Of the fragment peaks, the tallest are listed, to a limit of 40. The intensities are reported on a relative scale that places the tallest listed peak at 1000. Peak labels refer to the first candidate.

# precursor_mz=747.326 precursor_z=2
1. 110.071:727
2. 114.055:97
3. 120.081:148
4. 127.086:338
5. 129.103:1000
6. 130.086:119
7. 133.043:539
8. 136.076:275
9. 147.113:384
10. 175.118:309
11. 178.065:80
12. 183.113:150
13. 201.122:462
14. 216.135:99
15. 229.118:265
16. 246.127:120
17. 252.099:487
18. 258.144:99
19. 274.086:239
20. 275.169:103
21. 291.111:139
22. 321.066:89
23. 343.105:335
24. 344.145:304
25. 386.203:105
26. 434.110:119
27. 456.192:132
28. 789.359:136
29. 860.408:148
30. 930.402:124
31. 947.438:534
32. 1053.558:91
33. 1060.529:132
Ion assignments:
114.055: b1
129.103: y1-H2O
130.086: y1-NH3
133.043: C(cam) immonium
147.113: y1
258.144: y2-NH3
274.086: b2
275.169: y2
386.203: y3-H2O
434.110: b3
789.359: y6
860.408: y7
930.402: y8-NH3
947.438: y8
1060.529: y9
Candidates:
1. (ac)-AC(cam)C(cam)LSAEQQEQK (confidence 0.90)
PTMs: acetylation on the N-terminus, carbamidomethylation on C2 and carbamidomethylation on C3; Chemical formula: C58H96N18O24S2; Calculated monoisotopic mass: 1492.6286 Da; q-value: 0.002; From protein: Guanine nucleotide-binding protein subunit alpha (DPMN_029483, A0A9D4LWJ1); Location: 2-13; Species: Dreissena polymorpha; Precursor neutral mass: 1492.637 Da; Residues the ladder does not order: E7-E10

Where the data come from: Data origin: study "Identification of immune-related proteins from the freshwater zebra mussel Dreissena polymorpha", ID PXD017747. The biological material was derived from Dreissena polymorpha. enzyme=trypsin. Tandem mass spectra were obtained on Q Exactive HF.